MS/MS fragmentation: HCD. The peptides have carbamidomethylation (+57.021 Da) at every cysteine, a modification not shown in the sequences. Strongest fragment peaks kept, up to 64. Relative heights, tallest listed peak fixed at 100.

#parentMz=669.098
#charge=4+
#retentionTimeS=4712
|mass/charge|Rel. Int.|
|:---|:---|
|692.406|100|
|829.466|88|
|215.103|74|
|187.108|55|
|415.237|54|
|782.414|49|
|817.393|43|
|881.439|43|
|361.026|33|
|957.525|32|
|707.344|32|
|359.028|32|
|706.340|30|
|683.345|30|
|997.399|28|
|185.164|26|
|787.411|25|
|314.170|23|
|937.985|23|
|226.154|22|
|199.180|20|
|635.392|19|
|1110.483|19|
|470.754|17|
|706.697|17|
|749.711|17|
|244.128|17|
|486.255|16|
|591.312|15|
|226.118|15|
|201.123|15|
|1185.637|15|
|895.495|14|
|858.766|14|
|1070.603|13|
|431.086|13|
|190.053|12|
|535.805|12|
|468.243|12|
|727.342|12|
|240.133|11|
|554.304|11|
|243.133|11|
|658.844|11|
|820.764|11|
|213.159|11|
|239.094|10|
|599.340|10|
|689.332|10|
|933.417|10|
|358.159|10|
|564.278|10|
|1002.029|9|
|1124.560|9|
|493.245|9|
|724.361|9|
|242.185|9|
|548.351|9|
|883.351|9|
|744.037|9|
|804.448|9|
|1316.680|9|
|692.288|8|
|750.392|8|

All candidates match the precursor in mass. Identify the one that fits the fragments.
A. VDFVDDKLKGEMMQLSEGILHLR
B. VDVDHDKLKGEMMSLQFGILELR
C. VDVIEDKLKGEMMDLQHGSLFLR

Candidate C: VDVIEDKLKGEMMDLQHGSLFLR. The b and y ion matches total 4 for A, 5 for B and 22 for C.

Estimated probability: 0.99
Ions assigned: y6 at 692.41, y7 at 829.47, b2 at 215.10, a2 at 187.11, y7(2+) at 415.24, y14(2+) at 817.39, y15(2+) at 881.44, y8 at 957.53, internal-VI-CO at 185.16, y20(3+) at 787.41, b3 at 314.17, y16(2+) at 937.99, y5 at 635.39, y8-NH3(2+) at 470.75, y18(3+) at 706.70, y19(3+) at 749.71, internal-DK at 244.13, internal-IEDK at 486.26, internal-SL at 201.12, y10 at 1185.64, y22(3+) at 858.77, y9 at 1070.60, y9(2+) at 535.81, internal-IE at 243.13, y11(2+) at 658.84, internal-VI at 213.16, internal-IED at 358.16, y17(2+) at 1002.03, y12(2+) at 724.36, internal-KL at 242.19, y4 at 548.35, y11 at 1316.68